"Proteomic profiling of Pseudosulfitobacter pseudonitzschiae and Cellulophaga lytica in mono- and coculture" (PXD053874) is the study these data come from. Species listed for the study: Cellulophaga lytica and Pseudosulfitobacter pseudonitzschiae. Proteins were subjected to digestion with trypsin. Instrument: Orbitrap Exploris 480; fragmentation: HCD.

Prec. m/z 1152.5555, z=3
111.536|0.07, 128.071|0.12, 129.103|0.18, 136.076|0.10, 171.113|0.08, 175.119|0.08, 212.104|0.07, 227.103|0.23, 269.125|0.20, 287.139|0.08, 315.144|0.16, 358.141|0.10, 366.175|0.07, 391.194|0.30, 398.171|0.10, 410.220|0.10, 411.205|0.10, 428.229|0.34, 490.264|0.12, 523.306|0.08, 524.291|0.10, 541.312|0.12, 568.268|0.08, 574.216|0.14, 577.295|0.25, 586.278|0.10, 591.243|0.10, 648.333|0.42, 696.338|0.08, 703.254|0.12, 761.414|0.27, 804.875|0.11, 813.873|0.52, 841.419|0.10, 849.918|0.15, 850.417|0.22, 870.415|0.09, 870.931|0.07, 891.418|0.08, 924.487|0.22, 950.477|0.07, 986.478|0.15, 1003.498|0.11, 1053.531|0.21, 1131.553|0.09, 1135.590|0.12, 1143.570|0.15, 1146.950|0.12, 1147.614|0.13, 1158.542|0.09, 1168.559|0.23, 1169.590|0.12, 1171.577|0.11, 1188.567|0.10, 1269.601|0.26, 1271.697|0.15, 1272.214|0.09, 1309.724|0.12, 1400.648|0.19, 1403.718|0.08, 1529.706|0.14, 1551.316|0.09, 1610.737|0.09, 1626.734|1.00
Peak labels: 175.119 [y1], 391.194 [y3], 490.264 [y4], 577.295 [y5], 648.333 [y6], 761.414 [y7], 924.487 [y8], 1053.531 [y9], 1168.559 [y10], 1269.601 [y11], 1400.648 [y12], 1529.706 [y13], 1626.734 [y14], 813.873 [y14^2], 870.415 [y15^2], 315.144 [b2], 428.229 [b3], 541.312 [b4], 1003.498 [b8], 1131.553 [b9], 1188.567 [b10], 287.139 [y2-17], 804.875 [y14-18^2], 410.220 [b3-18], 411.205 [b3-17], 523.306 [b4-18], 524.291 [b4-17], 986.478 [b8-17], 171.113 [internal-GL], 227.103 [internal-PE], 358.141 [internal-PEM], 574.216 [internal-PEMTD], 136.076 [Y immonium]
Matches: {"QWLISNNFQGLEGQTLPEMTDEYIASVSER": 0.99}
PTMs: none
Monoisotopic mass: 3454.6351 Da
Error: +2.8 ppm
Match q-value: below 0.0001
Organism: Cellulophaga lytica
Observed mass: 3454.645 Da
Order not fixed by the main ion series: Q1-W2, S5-F8, L11-T15, S28-E29